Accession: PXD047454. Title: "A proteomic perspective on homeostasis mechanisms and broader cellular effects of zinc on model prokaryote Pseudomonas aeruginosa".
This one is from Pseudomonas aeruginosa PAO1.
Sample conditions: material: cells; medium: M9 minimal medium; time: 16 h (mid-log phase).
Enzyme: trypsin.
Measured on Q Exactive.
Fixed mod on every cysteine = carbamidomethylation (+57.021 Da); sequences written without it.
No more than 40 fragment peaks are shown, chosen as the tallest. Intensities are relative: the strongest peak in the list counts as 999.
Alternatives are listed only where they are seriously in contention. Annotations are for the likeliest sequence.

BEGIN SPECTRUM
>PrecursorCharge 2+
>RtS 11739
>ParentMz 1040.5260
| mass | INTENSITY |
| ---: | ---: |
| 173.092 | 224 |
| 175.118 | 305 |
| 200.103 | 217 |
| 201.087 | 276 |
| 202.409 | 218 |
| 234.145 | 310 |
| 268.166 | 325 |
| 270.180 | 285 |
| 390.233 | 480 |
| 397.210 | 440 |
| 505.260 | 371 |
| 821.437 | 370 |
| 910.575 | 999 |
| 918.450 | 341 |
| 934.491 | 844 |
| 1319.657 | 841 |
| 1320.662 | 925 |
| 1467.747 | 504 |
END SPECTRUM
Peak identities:
234.145	y2+ +SK
390.233	y4+ +GV
505.260	y5+ +D
1319.657	y13+
201.087	b2+ +EA
397.210	b4-H2O+
173.092	a2+
1320.662	y13+ isotope
Call: EALTAQFGETVSELVDGVSK
Assignment confidence: 90%
Chemical formula: C90H146N22O34; Error: +0.1 ppm; Intensity explained: 47%; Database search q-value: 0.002; Taxon: Pseudomonas aeruginosa; Measured neutral mass: 2079.037 Da